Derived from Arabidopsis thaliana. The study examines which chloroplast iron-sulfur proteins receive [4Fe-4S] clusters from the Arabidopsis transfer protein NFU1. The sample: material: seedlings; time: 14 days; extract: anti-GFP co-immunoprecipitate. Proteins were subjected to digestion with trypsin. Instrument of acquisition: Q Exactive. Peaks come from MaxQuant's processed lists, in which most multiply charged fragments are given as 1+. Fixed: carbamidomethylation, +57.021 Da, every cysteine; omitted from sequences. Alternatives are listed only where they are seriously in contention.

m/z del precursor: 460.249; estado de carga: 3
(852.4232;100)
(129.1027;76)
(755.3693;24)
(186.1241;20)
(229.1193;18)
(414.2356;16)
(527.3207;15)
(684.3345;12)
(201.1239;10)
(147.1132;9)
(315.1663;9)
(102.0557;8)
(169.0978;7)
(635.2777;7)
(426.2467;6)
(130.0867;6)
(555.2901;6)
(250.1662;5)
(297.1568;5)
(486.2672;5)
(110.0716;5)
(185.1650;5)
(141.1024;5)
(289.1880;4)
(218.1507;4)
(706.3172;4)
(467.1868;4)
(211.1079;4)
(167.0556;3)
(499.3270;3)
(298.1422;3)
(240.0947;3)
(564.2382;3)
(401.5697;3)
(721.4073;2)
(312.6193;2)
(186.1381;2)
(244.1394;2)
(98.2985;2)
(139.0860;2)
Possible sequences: {"GKEVIPAEEHAAK": 0.99}
Modifications: none | Calculated monoisotopic mass: 1377.7252 Da | Stretches of unproven order: G1-K2
Fragment assignments:
102.06	imm(E)
110.07	imm(H)
129.10	y1-H2O
130.09	y1-NH3
147.11	y1
169.10	b2-NH3
186.12	b2
201.12	y2-NH3
211.11	internal-EV-H2O
218.15	y2
229.12	internal-EV
289.19	y3
297.16	b3-H2O
298.14	b3-NH3
315.17	b3
414.24	b4
426.25	y4
467.19	internal-AEEH
499.33	a5
527.32	b5
555.29	y5
635.28	internal-PAEEHA
684.33	y6
755.37	y7
852.42	y8